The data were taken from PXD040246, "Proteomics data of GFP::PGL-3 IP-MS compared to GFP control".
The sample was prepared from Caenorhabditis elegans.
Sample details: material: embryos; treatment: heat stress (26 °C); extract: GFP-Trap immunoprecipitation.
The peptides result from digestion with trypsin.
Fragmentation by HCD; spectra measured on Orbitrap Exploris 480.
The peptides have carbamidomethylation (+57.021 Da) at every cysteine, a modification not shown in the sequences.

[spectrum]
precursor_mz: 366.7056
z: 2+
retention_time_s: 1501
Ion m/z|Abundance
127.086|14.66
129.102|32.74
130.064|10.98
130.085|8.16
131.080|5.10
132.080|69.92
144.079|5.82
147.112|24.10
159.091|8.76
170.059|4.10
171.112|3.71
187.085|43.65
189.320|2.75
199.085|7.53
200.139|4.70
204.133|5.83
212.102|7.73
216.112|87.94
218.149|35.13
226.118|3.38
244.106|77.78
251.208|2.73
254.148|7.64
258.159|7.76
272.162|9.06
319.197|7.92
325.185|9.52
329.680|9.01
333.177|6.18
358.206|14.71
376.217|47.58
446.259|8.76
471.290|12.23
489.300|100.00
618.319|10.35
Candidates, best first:
1. GWLGTAK [secure]
Modifications: none; Theoretical neutral mass: 731.3966 Da; Intensity explained: 66%; Cleavages seen: 5 of 6; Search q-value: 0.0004; Protein: Ubiquitin conjugation factor E4 ufd-2 (ufd-2, Q09349); Protein positions: 767-773; Precursor neutral mass: 731.397 Da; Residues the ladder does not order: G1-W2
Peak annotations:
y1-H2O	129.102
y1-NH3	130.085
y1	147.112
Imm-W	159.091
int LG	171.112
y2-H2O	200.139
a2	216.112
y2	218.149
b2	244.106
y3	319.197
y6-NH3^2+	329.680
y4-H2O	358.206
y4	376.217
y5-H2O	471.290
y5	489.300